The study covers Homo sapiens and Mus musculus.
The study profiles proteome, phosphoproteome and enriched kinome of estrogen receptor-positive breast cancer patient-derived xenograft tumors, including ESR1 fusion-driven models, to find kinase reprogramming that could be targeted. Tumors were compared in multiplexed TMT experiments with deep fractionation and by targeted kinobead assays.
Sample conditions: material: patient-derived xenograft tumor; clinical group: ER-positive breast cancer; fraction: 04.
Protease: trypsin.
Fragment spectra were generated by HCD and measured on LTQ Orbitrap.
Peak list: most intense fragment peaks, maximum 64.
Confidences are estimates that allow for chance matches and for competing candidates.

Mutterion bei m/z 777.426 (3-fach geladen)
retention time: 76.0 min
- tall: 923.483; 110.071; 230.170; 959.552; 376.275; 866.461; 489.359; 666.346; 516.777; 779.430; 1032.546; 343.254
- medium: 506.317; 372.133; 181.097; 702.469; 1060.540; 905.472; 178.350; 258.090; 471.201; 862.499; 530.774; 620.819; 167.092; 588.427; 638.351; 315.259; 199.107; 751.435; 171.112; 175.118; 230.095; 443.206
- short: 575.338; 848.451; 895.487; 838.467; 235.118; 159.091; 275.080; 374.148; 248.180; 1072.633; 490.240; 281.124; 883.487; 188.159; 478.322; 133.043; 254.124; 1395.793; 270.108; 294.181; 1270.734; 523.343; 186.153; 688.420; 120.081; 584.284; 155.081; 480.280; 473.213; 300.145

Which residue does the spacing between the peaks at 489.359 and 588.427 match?
Measured gap 99.068 versus residue mass 99.068: a match to valine (V).

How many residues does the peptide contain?
Its length is 16 residues.

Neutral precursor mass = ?
2329.256 Da, found by subtracting 1.00728 from the m/z and multiplying the difference by 3.

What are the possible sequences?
{"[+229.1629]-LYC[+57.0215]LSGHPTLPC[+57.0215]NVLK[+229.1629]": 0.99}

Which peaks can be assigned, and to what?
110.071: imm. H, 133.043: imm. C(cam), 171.112: internal-PT-28, 181.097: internal-PT-18, 199.107: internal-PT, 230.095: internal-PC[+57.0215]-28, 230.170: whole tag, 235.118: internal-HP, 258.090: internal-PC[+57.0215], 275.080: internal-C[+57.0215]N, 315.259: a1, 343.254: b1, 372.133: internal-PC[+57.0215]N, 374.148: internal-C[+57.0215]NV, 376.275: y1, 471.201: internal-PC[+57.0215]NV, 478.322: a2, 480.280: y6(2+), 489.359: y2, 506.317: b2, 530.774: b7(2+), 584.284: internal-PC[+57.0215]NVL, 588.427: y3, 620.819: b9-18(2+), 638.351: a3, 666.346: b3, 702.469: y4, 751.435: a4, 779.430: b4, 838.467: a5, 848.451: b5-18, 862.499: y5, 866.461: b5, 895.487: a6, 905.472: b6-18, 923.483: b6, 959.552: y6, 1032.546: a7, 1060.540: b7, 1072.633: y7, 1270.734: y9

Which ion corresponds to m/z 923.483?
m/z 923.483: b6, the first 6 residues (LYCLSG), charge 1+.

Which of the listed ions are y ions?
y1, y2, y3, y4, y5, y6, y7 and y9.

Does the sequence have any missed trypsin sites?
Zero.

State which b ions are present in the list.
b1, b2, b3, b4, b5, b6 and b7.